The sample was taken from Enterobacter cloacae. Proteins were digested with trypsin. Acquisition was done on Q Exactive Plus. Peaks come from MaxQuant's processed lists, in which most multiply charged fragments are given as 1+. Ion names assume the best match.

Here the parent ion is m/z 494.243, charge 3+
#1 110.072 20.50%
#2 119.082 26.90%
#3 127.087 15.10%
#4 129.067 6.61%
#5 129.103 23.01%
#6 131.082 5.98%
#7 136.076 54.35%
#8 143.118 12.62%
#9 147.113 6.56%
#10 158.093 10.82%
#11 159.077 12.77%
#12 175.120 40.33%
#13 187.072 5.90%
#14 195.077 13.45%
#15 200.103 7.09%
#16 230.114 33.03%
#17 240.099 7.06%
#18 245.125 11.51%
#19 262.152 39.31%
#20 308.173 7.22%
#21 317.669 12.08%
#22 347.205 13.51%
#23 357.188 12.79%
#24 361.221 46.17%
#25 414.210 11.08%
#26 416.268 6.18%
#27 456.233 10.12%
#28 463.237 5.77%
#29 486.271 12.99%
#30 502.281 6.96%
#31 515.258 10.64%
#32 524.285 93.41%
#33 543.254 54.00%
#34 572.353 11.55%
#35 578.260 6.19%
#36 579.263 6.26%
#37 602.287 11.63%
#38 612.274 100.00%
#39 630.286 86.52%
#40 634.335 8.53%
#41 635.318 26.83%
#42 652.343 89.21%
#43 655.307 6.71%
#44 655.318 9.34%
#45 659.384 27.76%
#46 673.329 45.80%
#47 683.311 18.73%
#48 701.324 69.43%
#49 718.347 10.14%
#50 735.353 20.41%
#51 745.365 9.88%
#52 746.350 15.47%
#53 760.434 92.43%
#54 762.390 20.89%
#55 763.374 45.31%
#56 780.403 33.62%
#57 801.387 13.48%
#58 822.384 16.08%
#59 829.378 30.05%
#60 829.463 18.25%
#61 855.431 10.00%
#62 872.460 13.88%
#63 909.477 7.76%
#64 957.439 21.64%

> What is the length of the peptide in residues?
Residues: 13.

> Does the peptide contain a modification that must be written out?
No, nothing to report.

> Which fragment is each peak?
mz,ion
175.12,y1
262.15,y2
361.22,y3
524.29,y4
652.34,y5
780.40,y6
357.19,b3
414.21,b4
543.25,b5
630.29,b6
701.32,b7
829.38,b8
957.44,b9
158.09,y1-NH3
245.13,y2-NH3
634.34,y5-H2O
635.32,y5-NH3
317.67,y5-H2O^2+
762.39,y6-H2O
763.37,y6-NH3
612.27,b6-H2O
683.31,b7-H2O
515.26,a5
602.29,a6
673.33,a7
801.39,a8
131.08,internal SA-CO
159.08,internal SA
187.07,internal EG
200.10,internal AQ
136.08,imm Y

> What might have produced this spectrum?
RAEGESAQQYVSR
Probability correct: 0.99

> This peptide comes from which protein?
dTTP/UTP pyrophosphatase (WP5S18C02_44380, A0A6S5JX92), residues 35 to 47 (not unique: other genes encoding it, 9).

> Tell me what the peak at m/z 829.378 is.
Assignment for m/z 829.378: b8, i.e. the first 8 residues (RAEGESAQ), charge 1+.

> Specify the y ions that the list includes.
y1, y2, y3, y4, y5 and y6.